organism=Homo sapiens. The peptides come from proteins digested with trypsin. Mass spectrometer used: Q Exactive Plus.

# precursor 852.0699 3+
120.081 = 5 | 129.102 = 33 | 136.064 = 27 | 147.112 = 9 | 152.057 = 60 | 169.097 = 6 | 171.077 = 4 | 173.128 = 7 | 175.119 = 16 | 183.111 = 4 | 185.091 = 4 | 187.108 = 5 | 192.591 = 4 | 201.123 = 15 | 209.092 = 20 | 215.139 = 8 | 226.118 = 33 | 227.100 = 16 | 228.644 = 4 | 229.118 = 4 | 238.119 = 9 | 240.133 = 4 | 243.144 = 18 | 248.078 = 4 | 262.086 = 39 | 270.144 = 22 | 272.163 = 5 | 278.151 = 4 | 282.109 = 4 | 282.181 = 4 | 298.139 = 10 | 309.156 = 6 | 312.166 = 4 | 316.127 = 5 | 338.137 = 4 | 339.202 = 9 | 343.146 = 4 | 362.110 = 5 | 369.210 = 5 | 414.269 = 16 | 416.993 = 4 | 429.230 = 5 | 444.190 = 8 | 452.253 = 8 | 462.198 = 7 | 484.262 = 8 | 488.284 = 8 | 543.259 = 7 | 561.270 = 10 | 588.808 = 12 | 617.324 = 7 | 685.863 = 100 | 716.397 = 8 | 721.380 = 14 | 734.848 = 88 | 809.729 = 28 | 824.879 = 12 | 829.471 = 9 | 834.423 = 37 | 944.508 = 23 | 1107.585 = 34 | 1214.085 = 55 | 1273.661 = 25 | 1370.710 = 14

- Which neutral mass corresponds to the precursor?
  Using (m/z − 1.00728) × 3, the mass is 2553.188 Da.

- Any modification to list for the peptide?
  Yes, it bears carbamidomethylation on C2 and phosphorylation on S13.

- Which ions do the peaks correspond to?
    175.119 y1
  484.262 y4
  278.151 y5++
  1107.585 y10
  734.848 y13++
  262.086 b2
  462.198 b4
  561.270 b5
  588.808 y11-H3PO4++
  1273.661 y12-H3PO4
  1370.710 y13-H3PO4
  685.863 y13-H3PO4++
  721.380 y14-H3PO4++
  834.423 y16-H3PO4++
  343.146 b3-H2O
  444.190 b4-H2O
  543.259 b5-H2O
  169.097 int(AP)
  173.128 int(VT-CO)
  183.111 int(VT-H2O)
  201.123 int(VT)
  209.092 int(EP-H2O)
  227.100 int(EP)
  229.118 int(VE)
  298.139 int(PEA)
  362.110 int(PPS[Phospho])
  429.230 int(TVVE)

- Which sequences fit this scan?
  - TC[Carbamidomethyl]VTVVEPEAPPS[Phospho]PDVLQAATHR	99%